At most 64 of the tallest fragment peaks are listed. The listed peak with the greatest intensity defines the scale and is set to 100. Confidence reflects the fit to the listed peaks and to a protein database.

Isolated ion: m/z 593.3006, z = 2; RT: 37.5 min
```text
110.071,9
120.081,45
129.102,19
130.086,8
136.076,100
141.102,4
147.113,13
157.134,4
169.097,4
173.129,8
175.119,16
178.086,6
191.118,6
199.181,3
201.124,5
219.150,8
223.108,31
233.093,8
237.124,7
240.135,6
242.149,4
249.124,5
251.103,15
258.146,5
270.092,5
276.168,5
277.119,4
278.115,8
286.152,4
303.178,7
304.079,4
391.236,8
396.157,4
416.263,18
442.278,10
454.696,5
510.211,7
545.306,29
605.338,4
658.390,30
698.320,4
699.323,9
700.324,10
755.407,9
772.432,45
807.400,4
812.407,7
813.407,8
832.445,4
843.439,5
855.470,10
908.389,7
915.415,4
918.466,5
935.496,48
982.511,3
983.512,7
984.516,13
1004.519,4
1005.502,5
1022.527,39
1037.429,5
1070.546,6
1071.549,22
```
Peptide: YSYNLEIQR
Match probability: 99%
Monoisotopic mass: 1184.5826 Da
Error: +3.4 ppm
Bond coverage: 8 of 8
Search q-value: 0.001
Measured neutral mass: 1184.587 Da
Residues whose order the peaks leave open: none
Annotation:
- 136.076: immonium Y
- 935.496: y7
- 772.432: y6
- 1022.527: y8
- 223.108: a2
- 658.390: y5
- 545.306: y4
- 416.263: y3
- 175.119: y1
- 251.103: b2
- 755.407: y6-NH3
- 278.115: int. YN
- 233.093: b2-H2O
- 303.178: y2
- 1005.502: y8-NH3
- 918.466: y7-NH3
- 396.157: b3-H2O
- 242.149: int. IQ
- 286.152: y2-NH3
- 1004.519: y8-H2O

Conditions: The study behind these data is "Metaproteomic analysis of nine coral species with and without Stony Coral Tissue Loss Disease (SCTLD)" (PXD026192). Conditions of this sample: organism: Pseudodiploria clivosa; material: coral nubbin (tissue with skeleton). The protein sample was treated with trypsin for digestion. MS/MS acquired on Orbitrap Fusion Lumos.